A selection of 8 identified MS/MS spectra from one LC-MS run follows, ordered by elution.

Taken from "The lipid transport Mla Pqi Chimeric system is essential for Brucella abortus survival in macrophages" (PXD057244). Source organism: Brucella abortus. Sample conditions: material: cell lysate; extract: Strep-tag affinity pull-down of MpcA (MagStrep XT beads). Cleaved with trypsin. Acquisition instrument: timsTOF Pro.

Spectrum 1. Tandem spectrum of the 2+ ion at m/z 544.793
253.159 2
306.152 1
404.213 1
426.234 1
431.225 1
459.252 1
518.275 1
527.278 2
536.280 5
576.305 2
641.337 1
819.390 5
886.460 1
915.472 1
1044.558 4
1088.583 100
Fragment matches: y4-NH3 431.225 | prec-NH3++ 536.280 | y6 576.305 | b6 641.337 | y8 819.390 | prec 1088.583
Candidates, best first: {"LRNEGATTAR": "90%"}
Modified residues: none
Elemental formula: C43H77N17O16
Explained intensity: 88%

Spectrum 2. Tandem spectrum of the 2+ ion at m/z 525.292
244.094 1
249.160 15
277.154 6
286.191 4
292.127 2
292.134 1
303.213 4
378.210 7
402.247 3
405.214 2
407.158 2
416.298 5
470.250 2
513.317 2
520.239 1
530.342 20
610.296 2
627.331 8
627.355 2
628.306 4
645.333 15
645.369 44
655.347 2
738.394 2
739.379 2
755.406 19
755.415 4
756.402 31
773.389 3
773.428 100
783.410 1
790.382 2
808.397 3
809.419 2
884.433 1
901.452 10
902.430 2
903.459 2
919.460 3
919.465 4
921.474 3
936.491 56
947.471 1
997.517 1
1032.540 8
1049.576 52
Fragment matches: int(QD) 244.094 | a2 249.160 | b2 277.154 | y2-NH3 286.191 | int(YQ) 292.127 | y2 303.213 | y6-H2O++ 378.210 | b3 405.214 | int(YQD) 407.158 | y3 416.298 | y4-NH3 513.317 | b4 520.239 | y4 530.342 | y5-H2O 627.355 | y5 645.369 | y6-H2O 755.415 | y6-NH3 756.402 | y6 773.428 | y7-NH3 919.465 | y7 936.491 | prec 1049.576
Candidates, best first: {"LYQDNIRK": "99%"}
Modified residues: none
Elemental formula: C46H76N14O14
Explained intensity: 78%

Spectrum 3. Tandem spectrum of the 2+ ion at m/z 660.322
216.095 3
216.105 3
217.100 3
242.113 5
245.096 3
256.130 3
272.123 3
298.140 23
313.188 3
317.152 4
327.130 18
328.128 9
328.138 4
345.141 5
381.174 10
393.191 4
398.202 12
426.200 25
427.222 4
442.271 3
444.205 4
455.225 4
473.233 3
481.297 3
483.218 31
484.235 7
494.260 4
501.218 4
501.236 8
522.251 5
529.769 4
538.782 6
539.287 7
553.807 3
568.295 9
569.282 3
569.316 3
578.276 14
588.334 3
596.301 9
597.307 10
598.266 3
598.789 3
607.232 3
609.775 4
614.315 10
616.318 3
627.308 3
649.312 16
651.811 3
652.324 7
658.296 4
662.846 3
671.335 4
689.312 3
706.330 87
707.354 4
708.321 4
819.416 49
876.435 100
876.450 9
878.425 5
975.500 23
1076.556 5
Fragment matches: a3 216.095 | b4-H2O 327.130 | b4 345.141 | y3 393.191 | b5-H2O 426.200 | b5 444.205 | a6 473.233 | b6-H2O 483.218 | b6 501.236 | y11-H2O++ 529.769 | y11++ 538.782 | y11++ isotope 539.287 | y5 578.276 | b7-H2O 596.301 | b7 614.315 | y6 649.312 | prec-NH3++ 651.811 | b8 671.335 | y7-NH3 689.312 | y7 706.330 | y8 819.416 | y9 876.435 | y10 975.500 | y11 1076.556
Candidates, best first: {"DGATVGIGAGQMSR": "99%"}
Modified residues: none
Elemental formula: C52H90N18O20S
Explained intensity: 69%

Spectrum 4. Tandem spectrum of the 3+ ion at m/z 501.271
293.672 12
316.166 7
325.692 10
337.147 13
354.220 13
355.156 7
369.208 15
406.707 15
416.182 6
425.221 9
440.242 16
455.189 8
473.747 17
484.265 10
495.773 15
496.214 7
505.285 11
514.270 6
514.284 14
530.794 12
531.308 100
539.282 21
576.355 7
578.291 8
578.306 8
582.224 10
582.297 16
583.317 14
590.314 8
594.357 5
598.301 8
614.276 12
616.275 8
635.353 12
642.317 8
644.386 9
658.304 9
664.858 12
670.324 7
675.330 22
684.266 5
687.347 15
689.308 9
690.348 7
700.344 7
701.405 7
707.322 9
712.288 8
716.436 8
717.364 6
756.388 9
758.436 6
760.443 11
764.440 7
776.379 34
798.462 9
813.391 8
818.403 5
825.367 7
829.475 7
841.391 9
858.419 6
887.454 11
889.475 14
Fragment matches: b3-NH3 355.156 | b4-H2O 425.221 | y8++ 473.747 | y4-NH3 514.284 | y4 531.308 | b5-NH3 539.282 | y5 644.386 | b6-NH3 670.324 | b6 687.347 | y6 758.436 | b8-NH3 841.391 | b8 858.419
Candidates, best first: {"QKDAIMGNIPMKR": "90%"}
Modified residues: none
Elemental formula: C63H112N20O18S2
Explained intensity: 29%

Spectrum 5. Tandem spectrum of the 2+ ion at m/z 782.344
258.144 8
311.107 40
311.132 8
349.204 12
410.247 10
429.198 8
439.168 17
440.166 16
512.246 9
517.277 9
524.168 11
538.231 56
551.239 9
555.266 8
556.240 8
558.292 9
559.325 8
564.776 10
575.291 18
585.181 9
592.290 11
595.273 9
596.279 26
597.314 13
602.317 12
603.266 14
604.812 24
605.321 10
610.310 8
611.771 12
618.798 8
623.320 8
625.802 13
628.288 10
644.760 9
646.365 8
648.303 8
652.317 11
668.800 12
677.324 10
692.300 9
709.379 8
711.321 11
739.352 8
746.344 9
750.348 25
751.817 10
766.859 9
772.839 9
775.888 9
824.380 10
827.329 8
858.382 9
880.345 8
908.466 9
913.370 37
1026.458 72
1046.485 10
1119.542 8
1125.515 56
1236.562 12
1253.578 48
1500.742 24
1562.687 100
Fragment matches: y2-NH3 258.144 | b2 311.107 | b3 439.168 | b4 538.231 | y11-NH3++ 692.300 | y5 711.321 | prec-CH4SO++ 750.348 | y7 913.370 | y8 1026.458 | y9 1125.515 | y10-NH3 1236.562 | y10 1253.578
Candidates, best first: {"YM(+15.99)QVLSDEFC(+57.02)QK": "90%"}
Modified residues: oxidation on M2 and carbamidomethylation on C10
Elemental formula: C67H102N16O23S2
Explained intensity: 38%

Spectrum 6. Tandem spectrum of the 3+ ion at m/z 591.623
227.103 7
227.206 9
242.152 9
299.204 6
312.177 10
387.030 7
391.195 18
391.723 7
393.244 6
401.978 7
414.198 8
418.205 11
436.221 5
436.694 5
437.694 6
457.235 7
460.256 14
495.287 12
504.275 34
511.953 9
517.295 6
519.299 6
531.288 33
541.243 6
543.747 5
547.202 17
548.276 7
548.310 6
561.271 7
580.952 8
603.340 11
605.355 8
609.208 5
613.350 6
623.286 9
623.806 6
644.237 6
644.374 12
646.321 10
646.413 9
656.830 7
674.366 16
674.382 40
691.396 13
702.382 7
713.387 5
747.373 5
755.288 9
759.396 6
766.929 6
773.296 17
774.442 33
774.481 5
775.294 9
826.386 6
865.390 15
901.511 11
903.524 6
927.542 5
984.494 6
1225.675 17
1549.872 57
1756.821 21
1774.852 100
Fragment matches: y3 391.195 | y4 504.275 | b6 547.202 | y5 603.340 | y6 674.382 | b8-H2O 755.288 | b8 773.296 | y8 901.511
Candidates, best first: {"EGDTGSPEVQVAVLSER": "90%"}
Modified residues: none
Elemental formula: C73H121N21O30
Explained intensity: 20%
Likely co-fragmented peptide: RPDDFYAEHLLQDR (3+, m/z 592.29): y3 418.205 | y4 531.288 | y5 644.374 | b7 865.390

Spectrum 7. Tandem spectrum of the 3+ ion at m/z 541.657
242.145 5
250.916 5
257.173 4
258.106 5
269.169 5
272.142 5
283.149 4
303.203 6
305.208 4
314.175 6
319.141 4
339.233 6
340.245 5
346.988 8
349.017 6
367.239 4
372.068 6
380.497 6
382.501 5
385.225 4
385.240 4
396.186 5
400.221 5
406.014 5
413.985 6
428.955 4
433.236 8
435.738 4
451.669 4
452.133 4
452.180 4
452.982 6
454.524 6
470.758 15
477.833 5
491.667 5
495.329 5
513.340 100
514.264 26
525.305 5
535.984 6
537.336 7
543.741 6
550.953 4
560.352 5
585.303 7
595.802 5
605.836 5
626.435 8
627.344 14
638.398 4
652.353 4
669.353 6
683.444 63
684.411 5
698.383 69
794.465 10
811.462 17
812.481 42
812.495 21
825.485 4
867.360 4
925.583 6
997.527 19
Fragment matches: y5++ 257.173 | int(GEA) 258.106 | y3 303.203 | b7++ 314.175 | b10++ 470.758 | y5 513.340 | prec-NH3+++ 535.984 | b7 627.344 | y7 683.444 | b8 698.383 | y8-H2O 794.465 | b9 811.462 | y8 812.481 | y9 925.583 | b11 997.527
Candidates, best first: {"IAKGEAGALEGIPLGVK": "90%"}
Modified residues: none
Elemental formula: C73H127N19O22
Explained intensity: 57%

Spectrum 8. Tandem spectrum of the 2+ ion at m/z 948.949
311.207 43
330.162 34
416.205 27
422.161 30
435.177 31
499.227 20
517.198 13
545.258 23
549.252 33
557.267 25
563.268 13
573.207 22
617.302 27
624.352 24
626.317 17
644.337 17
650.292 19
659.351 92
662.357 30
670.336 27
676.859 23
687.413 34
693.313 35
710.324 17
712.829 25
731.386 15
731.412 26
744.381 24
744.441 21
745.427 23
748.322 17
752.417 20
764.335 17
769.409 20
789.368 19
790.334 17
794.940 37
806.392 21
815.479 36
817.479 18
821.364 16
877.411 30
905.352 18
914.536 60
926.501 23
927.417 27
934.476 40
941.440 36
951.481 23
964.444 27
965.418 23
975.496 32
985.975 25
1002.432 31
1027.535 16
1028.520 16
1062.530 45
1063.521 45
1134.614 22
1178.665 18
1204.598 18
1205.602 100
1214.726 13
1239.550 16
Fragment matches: y5-NH3 545.258 | y6 659.351 | y14-NH3++ 710.324 | b7 764.335 | y9 934.476 | b10-H2O 1002.432 | y10 1062.530 | y12 1204.598
Candidates, best first: {"MTLDTMAAQGFAPTSQAR": "90%"}
Modified residues: none
Elemental formula: C79H129N23O27S2
Explained intensity: 16%